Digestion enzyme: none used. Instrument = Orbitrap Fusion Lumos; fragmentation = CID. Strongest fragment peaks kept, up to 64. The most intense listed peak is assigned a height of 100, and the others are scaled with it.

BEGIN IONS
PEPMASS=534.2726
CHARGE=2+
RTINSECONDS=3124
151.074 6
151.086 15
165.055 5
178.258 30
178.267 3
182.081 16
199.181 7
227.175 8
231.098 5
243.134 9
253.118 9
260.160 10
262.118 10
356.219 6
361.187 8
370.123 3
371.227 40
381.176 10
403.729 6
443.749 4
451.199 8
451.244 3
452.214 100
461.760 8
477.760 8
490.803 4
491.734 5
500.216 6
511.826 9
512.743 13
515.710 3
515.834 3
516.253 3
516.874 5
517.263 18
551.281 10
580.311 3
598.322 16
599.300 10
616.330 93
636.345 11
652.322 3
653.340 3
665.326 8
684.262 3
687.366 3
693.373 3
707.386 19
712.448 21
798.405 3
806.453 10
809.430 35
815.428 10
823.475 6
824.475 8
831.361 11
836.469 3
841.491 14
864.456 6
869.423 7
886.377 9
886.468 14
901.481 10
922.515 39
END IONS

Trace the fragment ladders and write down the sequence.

Precursor (2+) at m/z 534.2726: neutral mass 1066.531 Da.

y ions, from the C-terminus, starting at water plus a proton (19.018):
y1 182.081: +163.063 = Y
y2 253.118: +71.037 = A
y3 381.176: +128.058 = Q
y4 452.214: +71.038 = A
y5 551.281: +99.067 = V
y6 665.326: +114.045 = N
The gap from the last y ion to the whole peptide (MH+) is 402.21, which corresponds to a stretch that the mass alone does not identify

b ladder, starting at 1.007 for a proton, read from the N-terminus:
b ion 517.263: +516.256 = a stretch that the mass alone does not identify
b ion 616.330: +99.067 = V
b ion 687.366: +71.036 = A
b ion 815.428: +128.062 = Q
b ion 886.468: +71.040 = A
Step from the last b ion to MH+ less water: 163.06 = Y

Partial sequence: (402.21 Da)NVAQAY.

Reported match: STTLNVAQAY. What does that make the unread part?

402.21 Da is STTL, whose residues add up to 402.211.
The whole peptide comes to 1066.529 Da, against 1066.531 measured.

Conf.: 0.99
Identified fragments:
y1+	182.08
y2+	253.12
y3+	381.18
y4+	452.21
y5+	551.28
y6+	665.33
b5+	517.26
b6+	616.33
b7+	687.37
b8+	815.43
b9+	886.47
b6-H2O+	598.32
b6-NH3+	599.30
b8-NH3+	798.41